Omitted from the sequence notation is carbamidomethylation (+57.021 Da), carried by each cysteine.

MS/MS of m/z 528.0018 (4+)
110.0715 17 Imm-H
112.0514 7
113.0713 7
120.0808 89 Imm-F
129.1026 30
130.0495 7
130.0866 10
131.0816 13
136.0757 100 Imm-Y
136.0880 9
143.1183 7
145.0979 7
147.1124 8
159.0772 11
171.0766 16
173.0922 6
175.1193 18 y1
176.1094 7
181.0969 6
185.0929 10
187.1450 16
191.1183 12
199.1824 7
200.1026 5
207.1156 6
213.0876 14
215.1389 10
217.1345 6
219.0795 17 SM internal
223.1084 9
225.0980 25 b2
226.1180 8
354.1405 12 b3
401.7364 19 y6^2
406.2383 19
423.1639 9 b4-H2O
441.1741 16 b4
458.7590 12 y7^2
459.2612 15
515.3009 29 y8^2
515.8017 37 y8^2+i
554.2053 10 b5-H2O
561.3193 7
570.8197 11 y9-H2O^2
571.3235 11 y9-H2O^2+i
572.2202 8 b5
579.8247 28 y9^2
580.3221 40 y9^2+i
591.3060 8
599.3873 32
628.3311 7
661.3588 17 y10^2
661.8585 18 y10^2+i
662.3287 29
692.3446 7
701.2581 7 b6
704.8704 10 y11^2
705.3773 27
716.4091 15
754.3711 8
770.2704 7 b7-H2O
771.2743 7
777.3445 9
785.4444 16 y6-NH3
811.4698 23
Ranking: {"SHESMESYELNPFINRR": "99%"}
Elemental formula: C90H137N27O30S | Precursor error: +1.7 ppm | Share of listed intensity explained: 56% | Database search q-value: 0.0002 | Taxon: Homo sapiens | Neutral mass: 2107.978 Da

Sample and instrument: The biological source of the sample is Homo sapiens. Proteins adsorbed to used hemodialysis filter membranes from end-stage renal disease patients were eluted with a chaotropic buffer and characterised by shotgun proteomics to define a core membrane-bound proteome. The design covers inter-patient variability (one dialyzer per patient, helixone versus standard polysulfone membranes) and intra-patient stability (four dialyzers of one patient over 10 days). Sample conditions: material: hemodialysis membrane eluate; clinical group: end stage renal disease; treatment: hemodialysis; extract: chaotropic buffer elution; time: day 5; method: Orbitrap Exploris 480 with FAIMS. Digestion: trypsin. The fragmentation method was HCD.